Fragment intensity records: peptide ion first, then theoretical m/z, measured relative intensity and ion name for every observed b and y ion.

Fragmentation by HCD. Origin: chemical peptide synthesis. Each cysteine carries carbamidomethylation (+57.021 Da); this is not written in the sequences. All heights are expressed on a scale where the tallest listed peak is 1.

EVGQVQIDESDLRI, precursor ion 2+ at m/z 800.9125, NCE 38
	[229.118,0.21] b2
	[286.140,0.02] b3
	[288.203,0.37] y2
	[401.287,1.00] y3
	[414.198,0.13] b4
	[513.267,0.04] b5
	[516.314,0.06] y4
	[603.346,0.17] y5
	[732.389,0.42] y6
	[847.416,0.54] y7
	[960.500,0.43] y8
	[1088.558,0.50] y9
	[1187.627,0.31] y10
	[1372.707,0.13] y12

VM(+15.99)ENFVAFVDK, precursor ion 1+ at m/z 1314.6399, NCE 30
	[147.113,0.06] y1
	[247.111,0.12] b2
	[262.140,0.24] y2
	[376.154,0.12] b3
	[490.197,0.25] b4
	[508.277,0.47] y4
	[579.314,1.00] y5
	[637.265,0.54] b5
	[678.382,0.36] y6
	[736.333,0.19] b6
	[807.371,0.15] b7
	[825.451,0.19] y7
	[939.493,0.13] y8
	[954.439,0.15] b8
	[1068.536,0.08] y9

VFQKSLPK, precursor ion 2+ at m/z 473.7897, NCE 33
	[147.113,0.28] y1
	[244.166,1.00] y2
	[247.144,0.24] b2
	[350.721,0.06] y6²⁺
	[357.250,0.12] y3
	[375.203,0.10] b3
	[424.255,0.74] y7²⁺
	[444.282,0.31] y4
	[503.298,0.03] b4
	[572.377,0.53] y5
	[590.330,0.08] b5
	[700.435,0.74] y6
	[703.414,0.10] b6
	[847.504,0.42] y7

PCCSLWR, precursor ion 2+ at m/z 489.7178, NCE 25
	[175.119,0.12] y1
	[258.091,0.45] b2
	[361.198,0.09] y2
	[418.121,0.08] b3
	[441.191,0.26] y6²⁺
	[474.282,0.04] y3
	[505.153,0.03] b4
	[561.314,0.20] y4
	[618.237,0.05] b5
	[721.345,0.97] y5
	[804.317,0.03] b6
	[881.376,1.00] y6